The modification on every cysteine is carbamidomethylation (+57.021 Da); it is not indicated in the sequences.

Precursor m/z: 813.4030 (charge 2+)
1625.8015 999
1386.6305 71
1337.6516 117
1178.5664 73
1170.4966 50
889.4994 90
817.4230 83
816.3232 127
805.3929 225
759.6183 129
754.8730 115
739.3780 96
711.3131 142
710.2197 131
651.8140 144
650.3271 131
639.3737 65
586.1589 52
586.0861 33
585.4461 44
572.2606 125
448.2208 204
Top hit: KITISNCVFDGTDR
Reliability: possible
Other possibilities: none
Measured neutral mass: 1624.791 Da
Annotated peaks: 448.22 is y4, 639.37 is b6-H2O, 817.42 is b7, 1170.50 is y10, 1178.57 is b10, 1625.80 is precursor

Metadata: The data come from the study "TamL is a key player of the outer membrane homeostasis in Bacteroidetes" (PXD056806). Organism: Flavobacterium johnsoniae. Outer membrane or OMV proteins digested by FASP with trypsin; nanoLC (C18 Aurora 25 cm, 60 min gradient) on timsTOF Pro with DDA-PASEF. Sample conditions: medium: CYE medium. Cleavage enzyme: trypsin. These spectra were measured on timsTOF Pro.